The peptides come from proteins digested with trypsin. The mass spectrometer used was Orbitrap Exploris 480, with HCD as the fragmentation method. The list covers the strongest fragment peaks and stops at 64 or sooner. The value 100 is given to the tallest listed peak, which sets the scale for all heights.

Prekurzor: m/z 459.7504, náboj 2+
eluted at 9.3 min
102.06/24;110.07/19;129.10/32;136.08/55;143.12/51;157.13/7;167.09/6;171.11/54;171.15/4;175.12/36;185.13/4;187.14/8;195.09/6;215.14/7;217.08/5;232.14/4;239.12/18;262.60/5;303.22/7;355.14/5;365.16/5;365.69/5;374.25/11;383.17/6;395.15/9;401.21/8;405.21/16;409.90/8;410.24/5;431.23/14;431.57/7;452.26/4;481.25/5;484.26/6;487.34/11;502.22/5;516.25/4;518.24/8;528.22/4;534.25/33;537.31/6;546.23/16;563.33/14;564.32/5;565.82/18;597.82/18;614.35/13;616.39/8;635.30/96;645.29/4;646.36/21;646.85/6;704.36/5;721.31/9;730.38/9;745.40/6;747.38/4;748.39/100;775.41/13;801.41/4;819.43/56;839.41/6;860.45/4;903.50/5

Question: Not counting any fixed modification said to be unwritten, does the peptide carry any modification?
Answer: Modifications to report: none.

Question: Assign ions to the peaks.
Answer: y1 (175.12); y3 (405.21); y4 (534.25); y5 (635.30); y6 (748.39); y7 (819.43); b2 (171.11); y4-H2O (516.25); y6-H2O (730.38); y6-H2O++ (365.69); y7-H2O (801.41); y7-H2O++ (401.21); a2 (143.12); internal AL-CO (157.13); internal AL (185.13); internal LT-CO (187.14); internal LT (215.14); immonium E (102.06)

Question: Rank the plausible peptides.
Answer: VALTETER
Confidence: 99%
Probably mixed in: THSGYPGGLKEM(ox)PYKR/4 at m/z 459.98, with b2 (239.12); y2 (303.22); b4 (383.17); b5 (546.23); y4 (563.33); y6 (839.41)